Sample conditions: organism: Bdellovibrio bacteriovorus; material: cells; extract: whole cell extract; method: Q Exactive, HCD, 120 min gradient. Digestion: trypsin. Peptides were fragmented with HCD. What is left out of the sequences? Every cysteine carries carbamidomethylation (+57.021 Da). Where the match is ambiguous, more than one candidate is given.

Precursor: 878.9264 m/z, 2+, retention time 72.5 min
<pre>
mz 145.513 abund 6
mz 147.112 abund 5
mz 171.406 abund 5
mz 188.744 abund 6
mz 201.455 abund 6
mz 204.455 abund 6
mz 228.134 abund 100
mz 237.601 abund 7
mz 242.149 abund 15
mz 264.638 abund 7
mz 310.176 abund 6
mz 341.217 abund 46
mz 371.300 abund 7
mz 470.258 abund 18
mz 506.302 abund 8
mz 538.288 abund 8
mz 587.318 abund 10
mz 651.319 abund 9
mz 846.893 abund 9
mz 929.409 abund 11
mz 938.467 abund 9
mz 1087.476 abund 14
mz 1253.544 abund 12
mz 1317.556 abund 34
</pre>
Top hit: VQIVTESAYDTQGM[Oxidation]AK
How sure: 0.90
Mods: oxidation on M14
Elemental formula: C74H121N19O28S
Calculated monoisotopic mass: 1755.8349 Da
Intensity explained: 64%
Bond coverage: 7 of 15
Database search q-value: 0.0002
Order taken from the database: V1-Q2, T5-E6, S7-A8, Y9-D10, T11-A15
Identified fragments:
<pre>
mz 145.513 abund 6 <?>
mz 147.112 abund 5 <y1>
mz 171.406 abund 5 <?>
mz 188.744 abund 6 <?>
mz 201.455 abund 6 <?>
mz 204.455 abund 6 <?>
mz 228.134 abund 100 <b2>
mz 237.601 abund 7 <?>
mz 242.149 abund 15 <int QI>
mz 264.638 abund 7 <?>
mz 310.176 abund 6 <?>
mz 341.217 abund 46 <b3>
mz 371.300 abund 7 <?>
mz 470.258 abund 18 <?>
mz 506.302 abund 8 <?>
mz 538.288 abund 8 <?>
mz 587.318 abund 10 <?>
mz 651.319 abund 9 <y6>
mz 846.893 abund 9 <?>
mz 929.409 abund 11 <y8>
mz 938.467 abund 9 <?>
mz 1087.476 abund 14 <y10>
mz 1253.544 abund 12 <?>
mz 1317.556 abund 34 <y12>
</pre>